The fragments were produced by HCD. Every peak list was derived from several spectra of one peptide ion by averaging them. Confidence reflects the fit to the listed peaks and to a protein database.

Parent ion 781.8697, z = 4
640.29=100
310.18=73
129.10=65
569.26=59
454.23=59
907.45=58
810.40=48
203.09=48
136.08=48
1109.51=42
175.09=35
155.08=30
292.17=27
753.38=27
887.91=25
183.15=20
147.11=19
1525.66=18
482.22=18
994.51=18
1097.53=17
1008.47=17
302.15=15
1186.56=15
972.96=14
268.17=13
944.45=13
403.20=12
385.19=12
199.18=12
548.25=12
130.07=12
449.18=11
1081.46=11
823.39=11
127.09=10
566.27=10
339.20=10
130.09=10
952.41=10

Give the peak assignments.
147.11 is y1 | 310.18 is y2 | 482.22 is y4 | 569.26 is y5 | 640.29 is y6 | 753.38 is y7 | 810.40 is y8 | 907.45 is y9 | 454.23 is y9 2+ | 1109.51 is y11 | 203.09 is b2 | 302.15 is b3 | 403.20 is b4 | 566.27 is b5 | 823.39 is b14 2+ | 887.91 is b15 2+ | 944.45 is b16 2+ | 972.96 is b17 2+ | 1008.47 is b18 2+ | 1186.56 is b22 2+ | 129.10 is y1-H2O | 130.09 is y1-NH3 | 292.17 is y2-H2O | 385.19 is b4-H2O | 548.25 is b5-H2O | 175.09 is a2 | 127.09 is internal PG-CO | 155.08 is internal PG | 268.17 is internal PGL | 339.20 is internal PGLA | 136.08 is imm(Y)

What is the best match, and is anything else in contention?
MAVTYKPLSDSEWHELGASDPGLASGDYK
ID confidence: high, 99%

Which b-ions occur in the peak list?
b2, b3, b4, b5, b14, b15, b16, b17, b18 and b22.

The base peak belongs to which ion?
The peak at m/z 640.29 is y6: the last 6 residues (ASGDYK), charge 1+.